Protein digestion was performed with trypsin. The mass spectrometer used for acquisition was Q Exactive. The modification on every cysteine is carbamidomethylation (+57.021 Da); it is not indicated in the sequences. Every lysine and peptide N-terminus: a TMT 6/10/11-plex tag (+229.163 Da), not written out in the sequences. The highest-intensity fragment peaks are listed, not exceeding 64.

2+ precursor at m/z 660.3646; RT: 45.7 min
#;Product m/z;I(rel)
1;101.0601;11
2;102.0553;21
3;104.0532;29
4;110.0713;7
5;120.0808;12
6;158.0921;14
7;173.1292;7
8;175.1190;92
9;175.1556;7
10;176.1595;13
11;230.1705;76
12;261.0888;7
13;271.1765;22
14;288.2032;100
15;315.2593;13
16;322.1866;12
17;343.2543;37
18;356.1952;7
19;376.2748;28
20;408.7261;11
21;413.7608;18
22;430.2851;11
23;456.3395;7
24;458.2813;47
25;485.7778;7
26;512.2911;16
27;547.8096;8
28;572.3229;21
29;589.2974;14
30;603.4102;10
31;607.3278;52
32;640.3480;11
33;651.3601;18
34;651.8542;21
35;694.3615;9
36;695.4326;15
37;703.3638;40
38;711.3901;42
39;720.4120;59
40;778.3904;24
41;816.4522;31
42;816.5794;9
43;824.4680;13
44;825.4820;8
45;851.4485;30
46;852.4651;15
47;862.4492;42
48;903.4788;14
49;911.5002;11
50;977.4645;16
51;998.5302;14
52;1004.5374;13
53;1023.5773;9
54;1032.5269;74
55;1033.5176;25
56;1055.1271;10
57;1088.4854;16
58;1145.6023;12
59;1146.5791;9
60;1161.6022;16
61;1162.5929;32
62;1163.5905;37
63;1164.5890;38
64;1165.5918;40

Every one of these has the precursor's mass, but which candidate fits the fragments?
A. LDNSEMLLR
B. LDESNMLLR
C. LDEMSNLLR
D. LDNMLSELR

Answer: D, LDNMLSELR. Matched b and y ions: 9 for A, 8 for B, 8 for C and 12 for D.

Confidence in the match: firm
Matched peaks: 102.0553: Imm-E | 104.0532: Imm-M | 158.0921: y1-NH3 | 175.1190: y1 | 230.1705: cleaved tag | 271.1765: y2-NH3 | 288.2032: y2 | 315.2593: a1 | 343.2543: b1 | 430.2851: a2 | 458.2813: b2 | 572.3229: b3 | 651.3601: parent-H2O 2+ | 651.8542: parent-NH3 2+ | 703.3638: b4 | 816.4522: b5 | 862.4492: y7 | 903.4788: b6 | 977.4645: y8 | 1032.5269: b7 | 1145.6023: b8